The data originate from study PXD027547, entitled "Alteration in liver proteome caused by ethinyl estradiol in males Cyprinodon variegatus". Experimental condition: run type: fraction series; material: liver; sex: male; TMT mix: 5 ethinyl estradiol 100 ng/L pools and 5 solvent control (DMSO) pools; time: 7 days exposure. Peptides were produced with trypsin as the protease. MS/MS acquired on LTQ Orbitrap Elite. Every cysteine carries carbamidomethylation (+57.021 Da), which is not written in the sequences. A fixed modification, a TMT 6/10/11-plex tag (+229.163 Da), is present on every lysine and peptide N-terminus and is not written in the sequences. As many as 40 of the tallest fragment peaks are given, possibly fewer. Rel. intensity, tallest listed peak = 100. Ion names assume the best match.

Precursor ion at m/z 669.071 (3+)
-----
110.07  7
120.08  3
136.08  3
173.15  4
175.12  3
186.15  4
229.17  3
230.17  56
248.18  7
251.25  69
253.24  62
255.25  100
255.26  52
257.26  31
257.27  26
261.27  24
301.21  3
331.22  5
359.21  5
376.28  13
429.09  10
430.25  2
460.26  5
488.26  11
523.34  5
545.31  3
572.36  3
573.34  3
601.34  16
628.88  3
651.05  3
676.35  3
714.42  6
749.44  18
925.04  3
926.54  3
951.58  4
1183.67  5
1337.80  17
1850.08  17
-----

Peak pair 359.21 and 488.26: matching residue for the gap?
The gap equals 129.05 and corresponds to glutamate (E), which has a residue mass of 129.04.

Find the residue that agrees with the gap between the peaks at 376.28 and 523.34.
The gap equals 147.06 and corresponds to phenylalanine (F), which has a residue mass of 147.07.

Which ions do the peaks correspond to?
mz,ion
376.28,y1 +K
523.34,y2 +F
749.44,y4 +PE
359.21,b1 +E
488.26,b2 +E
601.34,b3 +L
714.42,b4 +I
628.88,b7²⁺ +ANK
331.22,a1
460.26,a2
573.34,a3
120.08,F immonium
230.17,tag ion

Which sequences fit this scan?
1) EELIANKPEFK [confident]

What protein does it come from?
Amidophosphoribosyltransferase (A0A3Q2FSJ9), residues 436 to 446.